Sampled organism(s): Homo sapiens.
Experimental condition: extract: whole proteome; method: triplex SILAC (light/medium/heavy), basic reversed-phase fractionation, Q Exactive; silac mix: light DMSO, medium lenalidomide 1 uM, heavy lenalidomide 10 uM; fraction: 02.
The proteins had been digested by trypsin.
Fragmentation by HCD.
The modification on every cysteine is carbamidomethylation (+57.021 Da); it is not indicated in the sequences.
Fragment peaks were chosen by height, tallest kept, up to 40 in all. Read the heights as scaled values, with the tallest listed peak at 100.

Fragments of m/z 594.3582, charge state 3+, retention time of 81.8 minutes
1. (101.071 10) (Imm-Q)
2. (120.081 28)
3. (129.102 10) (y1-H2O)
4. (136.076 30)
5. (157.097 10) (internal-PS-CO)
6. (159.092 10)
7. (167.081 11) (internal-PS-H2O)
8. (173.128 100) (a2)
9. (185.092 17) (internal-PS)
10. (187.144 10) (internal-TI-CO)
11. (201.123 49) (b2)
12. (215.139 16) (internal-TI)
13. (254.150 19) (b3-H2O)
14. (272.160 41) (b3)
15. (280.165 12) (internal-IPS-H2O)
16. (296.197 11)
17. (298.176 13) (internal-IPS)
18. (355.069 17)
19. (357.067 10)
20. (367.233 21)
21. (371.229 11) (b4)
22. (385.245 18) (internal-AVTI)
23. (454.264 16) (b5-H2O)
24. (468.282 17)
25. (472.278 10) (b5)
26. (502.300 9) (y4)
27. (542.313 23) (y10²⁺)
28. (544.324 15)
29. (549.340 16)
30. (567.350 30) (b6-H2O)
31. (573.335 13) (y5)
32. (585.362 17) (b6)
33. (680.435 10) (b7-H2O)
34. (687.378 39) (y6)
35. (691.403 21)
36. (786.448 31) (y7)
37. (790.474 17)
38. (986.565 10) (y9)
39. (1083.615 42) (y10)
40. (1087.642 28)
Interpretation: TVAVTIIPSIVNANQIK (prob. 99%)
Modified residues: none | Matched intensity: 71% | Bonds covered: 11 of 16 | Protein: Copper-transporting ATPase 1 (ATP7A, Q04656) | Taxon: Homo sapiens | Neutral mass: 1780.053 Da | Stretches of unproven order: T1-V2, S9-I10, N14-K17